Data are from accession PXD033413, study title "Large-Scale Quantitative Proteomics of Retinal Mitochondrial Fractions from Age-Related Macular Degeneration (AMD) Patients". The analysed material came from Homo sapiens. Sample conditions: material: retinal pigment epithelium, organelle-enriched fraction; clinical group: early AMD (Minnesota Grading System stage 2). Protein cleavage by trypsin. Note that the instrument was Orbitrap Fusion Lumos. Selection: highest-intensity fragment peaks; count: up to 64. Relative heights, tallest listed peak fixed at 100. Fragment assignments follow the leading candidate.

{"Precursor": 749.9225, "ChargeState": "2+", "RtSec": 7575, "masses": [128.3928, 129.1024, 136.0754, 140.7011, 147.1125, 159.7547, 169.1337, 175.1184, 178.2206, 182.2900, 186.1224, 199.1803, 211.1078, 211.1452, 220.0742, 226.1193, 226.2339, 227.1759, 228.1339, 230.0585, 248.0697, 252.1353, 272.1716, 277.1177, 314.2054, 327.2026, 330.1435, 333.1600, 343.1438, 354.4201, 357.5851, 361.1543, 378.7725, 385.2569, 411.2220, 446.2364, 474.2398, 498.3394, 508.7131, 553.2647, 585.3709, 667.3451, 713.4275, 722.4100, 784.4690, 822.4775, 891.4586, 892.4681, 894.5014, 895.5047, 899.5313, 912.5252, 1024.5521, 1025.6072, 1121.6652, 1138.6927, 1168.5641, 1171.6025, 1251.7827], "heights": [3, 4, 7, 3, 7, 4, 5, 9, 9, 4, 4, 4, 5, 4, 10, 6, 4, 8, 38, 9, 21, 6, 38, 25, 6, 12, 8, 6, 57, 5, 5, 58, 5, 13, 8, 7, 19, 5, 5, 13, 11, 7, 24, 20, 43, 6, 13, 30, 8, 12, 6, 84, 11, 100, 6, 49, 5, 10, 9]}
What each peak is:
  175.1184 y1
  272.1716 y2
  385.2569 y3
  498.3394 y4
  585.3709 y5
  713.4275 y6
  784.4690 y7
  912.5252 y8
  1025.6072 y9
  1138.6927 y10
  1251.7827 y11
  248.0697 b2
  361.1543 b3
  474.2398 b4
  895.5047 y8-NH3
  1121.6652 y10-NH3
  230.0585 b2-H2O
  343.1438 b3-H2O
  220.0742 a2
  333.1600 a3
  199.1803 int. LL-CO
  211.1452 int. LP
  227.1759 int. LL
  314.2054 int. SLL
Leading candidate: C[+57.0215]SLLLQAQSLLPR (high)
Precursor mass error: -2.2 ppm; Intensity explained: 66%; Bond coverage: 11 of 12; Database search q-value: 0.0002; Source protein: Receptor for retinol uptake STRA6 (STRA6, Q9BX79); Location: 585-597; Species: Homo sapiens; Peptide ends: one end was not made by the enzyme; Residues whose order the peaks leave open: C1-S2